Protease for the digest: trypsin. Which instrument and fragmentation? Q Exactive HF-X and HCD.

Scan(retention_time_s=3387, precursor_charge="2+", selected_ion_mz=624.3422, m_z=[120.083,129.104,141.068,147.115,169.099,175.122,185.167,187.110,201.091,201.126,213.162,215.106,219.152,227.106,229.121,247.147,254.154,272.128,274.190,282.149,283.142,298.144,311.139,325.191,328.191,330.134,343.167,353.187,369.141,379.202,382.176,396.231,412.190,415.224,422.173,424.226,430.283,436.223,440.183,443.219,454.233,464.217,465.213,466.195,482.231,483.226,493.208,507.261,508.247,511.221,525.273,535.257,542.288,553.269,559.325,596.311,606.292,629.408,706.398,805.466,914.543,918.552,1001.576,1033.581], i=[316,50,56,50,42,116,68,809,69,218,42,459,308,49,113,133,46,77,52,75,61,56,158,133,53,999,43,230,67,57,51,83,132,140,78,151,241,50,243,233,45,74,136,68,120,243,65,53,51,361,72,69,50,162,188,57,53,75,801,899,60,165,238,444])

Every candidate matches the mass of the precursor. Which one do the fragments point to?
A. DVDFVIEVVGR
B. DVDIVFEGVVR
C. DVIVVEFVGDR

B
Matching the b and y ions to the spectrum gives 7 for A, 12 for B and 4 for C.

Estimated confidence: high
What each peak is: 330.134 (b3); 805.466 (y7); 187.110 (a2); 706.398 (y6); 215.106 (b2); 1033.581 (y9); 120.083 (F immonium); 219.152 (int VF-CO); 430.283 (y4); 443.219 (b4); 201.126 (int DI-CO); 559.325 (y5); 918.552 (y8); 415.224 (a4); 247.147 (int VF); 175.122 (y1); 229.121 (int DI); 185.167 (int IV-CO); 328.191 (int VDI); 274.190 (y2); 542.288 (b5); 213.162 (int IV)